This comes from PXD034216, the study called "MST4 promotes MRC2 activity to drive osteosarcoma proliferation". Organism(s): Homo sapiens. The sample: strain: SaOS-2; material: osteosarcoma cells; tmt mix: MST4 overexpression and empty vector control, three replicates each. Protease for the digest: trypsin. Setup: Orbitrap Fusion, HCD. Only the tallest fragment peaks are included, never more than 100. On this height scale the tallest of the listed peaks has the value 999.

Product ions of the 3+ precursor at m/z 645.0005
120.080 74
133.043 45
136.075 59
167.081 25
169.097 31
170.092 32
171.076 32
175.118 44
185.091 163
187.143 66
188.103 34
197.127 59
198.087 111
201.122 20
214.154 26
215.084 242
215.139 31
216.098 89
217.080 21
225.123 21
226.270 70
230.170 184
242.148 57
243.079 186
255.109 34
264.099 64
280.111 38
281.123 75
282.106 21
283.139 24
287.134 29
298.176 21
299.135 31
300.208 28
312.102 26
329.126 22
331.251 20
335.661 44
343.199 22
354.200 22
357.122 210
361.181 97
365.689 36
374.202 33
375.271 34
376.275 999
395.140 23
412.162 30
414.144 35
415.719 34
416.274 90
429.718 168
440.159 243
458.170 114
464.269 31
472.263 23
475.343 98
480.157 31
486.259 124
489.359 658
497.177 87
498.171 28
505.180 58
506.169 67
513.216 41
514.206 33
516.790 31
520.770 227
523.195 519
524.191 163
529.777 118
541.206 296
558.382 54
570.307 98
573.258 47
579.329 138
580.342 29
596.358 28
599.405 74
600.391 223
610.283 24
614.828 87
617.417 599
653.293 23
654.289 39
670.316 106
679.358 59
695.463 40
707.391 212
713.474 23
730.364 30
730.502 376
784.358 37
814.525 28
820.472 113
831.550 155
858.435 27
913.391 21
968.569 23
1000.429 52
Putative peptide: [TMT6plex]-SVYQLLSENPPDGER, probability 0.90
PTMs: a TMT 6/10/11-plex tag on the N-terminus; Explained intensity: 13%; Cleavages seen: 11 of 14; From protein: THO complex subunit 1 (THOC1, Q96FV9); Residues: 359-373; Taxon: Homo sapiens
Annotation: 136.08 = Y immonium | 175.12 = y1 | 230.17 = cleaved tag | 287.13 = y5++ | 335.66 = y6++ | 361.18 = y3 | 416.27 = b2 | 573.26 = y5 | 579.33 = b3 | 653.29 = y6-NH3 | 670.32 = y6 | 707.39 = b4 | 784.36 = y7 | 820.47 = b5 | 913.39 = y8 | 1000.43 = y9